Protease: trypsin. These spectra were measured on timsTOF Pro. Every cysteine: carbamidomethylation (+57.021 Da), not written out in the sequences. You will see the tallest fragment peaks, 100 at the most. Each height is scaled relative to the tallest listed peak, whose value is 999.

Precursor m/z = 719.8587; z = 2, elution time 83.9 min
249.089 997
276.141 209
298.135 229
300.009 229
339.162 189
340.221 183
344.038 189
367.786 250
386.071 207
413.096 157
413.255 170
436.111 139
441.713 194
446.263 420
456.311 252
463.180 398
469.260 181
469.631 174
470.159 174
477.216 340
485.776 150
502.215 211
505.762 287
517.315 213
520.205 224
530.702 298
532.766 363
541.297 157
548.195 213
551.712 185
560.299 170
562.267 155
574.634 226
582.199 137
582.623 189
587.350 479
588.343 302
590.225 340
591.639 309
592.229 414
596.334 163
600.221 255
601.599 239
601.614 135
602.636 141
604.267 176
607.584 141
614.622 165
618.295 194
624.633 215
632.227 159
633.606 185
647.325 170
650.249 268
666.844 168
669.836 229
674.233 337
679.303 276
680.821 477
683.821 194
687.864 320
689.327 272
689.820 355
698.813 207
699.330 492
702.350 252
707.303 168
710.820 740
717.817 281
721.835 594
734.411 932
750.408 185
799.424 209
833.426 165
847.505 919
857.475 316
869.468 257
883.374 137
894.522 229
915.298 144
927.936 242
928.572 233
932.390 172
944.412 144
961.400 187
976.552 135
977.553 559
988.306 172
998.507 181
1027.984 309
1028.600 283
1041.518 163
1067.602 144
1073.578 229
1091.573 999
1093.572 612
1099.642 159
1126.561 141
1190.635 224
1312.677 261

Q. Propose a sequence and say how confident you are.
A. TM[Oxidation]VDELFAEIVR
Conf.: almost certain, 99%

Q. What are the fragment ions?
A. {"b2": 249.089, "b4": 463.180, "y5": 587.350, "b5": 592.229, "precursor-CH4SO²⁺": 687.864, "y6": 734.411, "y7": 847.505, "y8": 976.552, "y9-H2O": 1073.578, "y9": 1091.573, "y10": 1190.635}

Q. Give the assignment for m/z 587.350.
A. m/z 587.350 is assigned as y5, that is, the last 5 residues (AEIVR), charge 1+.

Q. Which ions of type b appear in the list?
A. b2, b4 and b5.

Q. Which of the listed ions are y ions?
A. y5, y6, y7, y8, y9 and y10.